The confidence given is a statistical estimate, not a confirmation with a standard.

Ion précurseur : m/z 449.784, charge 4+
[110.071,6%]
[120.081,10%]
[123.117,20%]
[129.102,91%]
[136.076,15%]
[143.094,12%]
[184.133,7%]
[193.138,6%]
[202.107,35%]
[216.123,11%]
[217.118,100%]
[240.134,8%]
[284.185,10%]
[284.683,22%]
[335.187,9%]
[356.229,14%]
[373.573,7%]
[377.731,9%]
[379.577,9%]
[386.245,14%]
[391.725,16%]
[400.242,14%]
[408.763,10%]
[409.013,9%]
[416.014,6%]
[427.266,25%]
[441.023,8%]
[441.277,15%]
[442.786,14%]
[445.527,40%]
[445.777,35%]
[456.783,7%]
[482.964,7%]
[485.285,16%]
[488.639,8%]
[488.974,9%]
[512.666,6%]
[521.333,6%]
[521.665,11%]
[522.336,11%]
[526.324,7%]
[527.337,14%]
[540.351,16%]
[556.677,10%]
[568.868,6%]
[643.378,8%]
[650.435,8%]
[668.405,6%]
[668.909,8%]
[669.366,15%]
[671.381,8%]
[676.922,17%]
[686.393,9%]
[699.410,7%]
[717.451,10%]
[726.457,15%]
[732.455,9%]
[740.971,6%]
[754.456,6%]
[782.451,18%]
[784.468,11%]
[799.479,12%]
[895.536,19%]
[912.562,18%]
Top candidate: KSRLSNLIKLAQKVPT (0.99)
PTMs: none | Matched intensity: 47% | Cleavages seen: 8 of 15 | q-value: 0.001 | Protein: Vitamin D-binding protein (GC, P02774) | Position in protein: 230-245 | Species: Homo sapiens | Precursor neutral mass: 1795.107 Da
Peak assignments:
[110.071,6%] [unknown]
[120.081,10%] [unknown]
[123.117,20%] [unknown]
[129.102,91%] [unknown]
[136.076,15%] [unknown]
[143.094,12%] [unknown]
[184.133,7%] [unknown]
[193.138,6%] [unknown]
[202.107,35%] [unknown]
[216.123,11%] [unknown]
[217.118,100%] [y2]
[240.134,8%] [unknown]
[284.185,10%] [unknown]
[284.683,22%] [unknown]
[335.187,9%] [b6-NH3(2+)]
[356.229,14%] [internal QKV]
[373.573,7%] [unknown]
[377.731,9%] [unknown]
[379.577,9%] [unknown]
[386.245,14%] [unknown]
[391.725,16%] [b7-NH3(2+)]
[400.242,14%] [b7(2+)]
[408.763,10%] [unknown]
[409.013,9%] [unknown]
[416.014,6%] [unknown]
[427.266,25%] [internal AQKV]
[441.023,8%] [unknown]
[441.277,15%] [unknown]
[442.786,14%] [y8(2+)]
[445.527,40%] [precursor-NH3(4+)]
[445.777,35%] [precursor-NH3(4+) M+1]
[456.783,7%] [b8(2+)]
[482.964,7%] [unknown]
[485.285,16%] [unknown]
[488.639,8%] [unknown]
[488.974,9%] [unknown]
[512.666,6%] [unknown]
[521.333,6%] [unknown]
[521.665,11%] [unknown]
[522.336,11%] [unknown]
[526.324,7%] [unknown]
[527.337,14%] [b14(3+)]
[540.351,16%] [unknown]
[556.677,10%] [y15(3+)]
[568.868,6%] [unknown]
[643.378,8%] [y6]
[650.435,8%] [unknown]
[668.405,6%] [b12-NH3(2+)]
[668.909,8%] [b12-NH3(2+) M+1]
[669.366,15%] [b6-NH3]
[671.381,8%] [unknown]
[676.922,17%] [b12(2+)]
[686.393,9%] [b6]
[699.410,7%] [unknown]
[717.451,10%] [unknown]
[726.457,15%] [unknown]
[732.455,9%] [b13-NH3(2+)]
[740.971,6%] [b13(2+)]
[754.456,6%] [unknown]
[782.451,18%] [b7-NH3]
[784.468,11%] [unknown]
[799.479,12%] [b7]
[895.536,19%] [b8-NH3]
[912.562,18%] [b8]

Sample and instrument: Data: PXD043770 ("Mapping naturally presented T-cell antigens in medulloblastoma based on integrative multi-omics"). The biological source of the sample is Homo sapiens. Sample details: material: brain tumor tissue; clinical group: medulloblastoma; extract: HLA class II immunoprecipitation (Tü39 and L243). There was no protease digestion in this experiment. Fragment spectra were generated by HCD and measured on Orbitrap Fusion Lumos.